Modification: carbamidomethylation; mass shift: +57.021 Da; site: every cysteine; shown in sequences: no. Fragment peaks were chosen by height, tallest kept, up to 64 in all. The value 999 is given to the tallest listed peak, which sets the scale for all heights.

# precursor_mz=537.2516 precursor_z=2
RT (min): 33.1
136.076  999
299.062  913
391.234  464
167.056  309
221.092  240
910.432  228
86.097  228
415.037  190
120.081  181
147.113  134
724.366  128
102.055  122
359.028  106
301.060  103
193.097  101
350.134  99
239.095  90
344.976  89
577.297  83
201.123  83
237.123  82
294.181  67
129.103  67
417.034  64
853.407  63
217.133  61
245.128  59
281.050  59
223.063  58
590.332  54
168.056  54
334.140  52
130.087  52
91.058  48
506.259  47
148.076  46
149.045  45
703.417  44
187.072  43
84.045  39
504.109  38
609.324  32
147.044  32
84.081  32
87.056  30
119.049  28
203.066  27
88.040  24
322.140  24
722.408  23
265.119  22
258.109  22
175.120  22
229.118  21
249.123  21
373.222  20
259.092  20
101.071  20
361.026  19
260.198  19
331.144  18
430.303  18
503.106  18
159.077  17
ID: YGEFADPFK (confident)
Modifications: none
Monoisotopic mass: 1072.4866 Da
Mass error: +1.9 ppm
Matched intensity: 53%
Protein: Nuclear pore complex protein Nup155 (NUP155, O75694)
Protein positions: 1189-1197
Organism: Homo sapiens
Measured neutral mass: 1072.489 Da
Residues whose order the peaks leave open: none
Ions assigned: immonium E-H2O at 84.045, immonium K-NH3 at 84.081, immonium D at 88.040, immonium E at 102.055, immonium F at 120.081, y1-H2O at 129.103, y1-NH3 at 130.087, immonium Y at 136.076, y1 at 147.113, int GE-CO at 159.077, int GE at 187.072, a2 at 193.097, int PF-CO at 217.133, b2 at 221.092, int PF at 245.128, y2 at 294.181, a3 at 322.140, int GEF at 334.140, b3 at 350.134, y3-H2O at 373.222, y3 at 391.234, y4 at 506.259, y5 at 577.297, y6 at 724.366, y7 at 853.407, y8 at 910.432

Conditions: Organism(s): Homo sapiens. Conditions of this sample: run type: fraction series; strain: Hep3B; material: cells; health: hepatocellular carcinoma; method: Q Exactive, data-dependent LC-MS/MS; fraction: fraction 3. For these spectra the fragmentation method was HCD.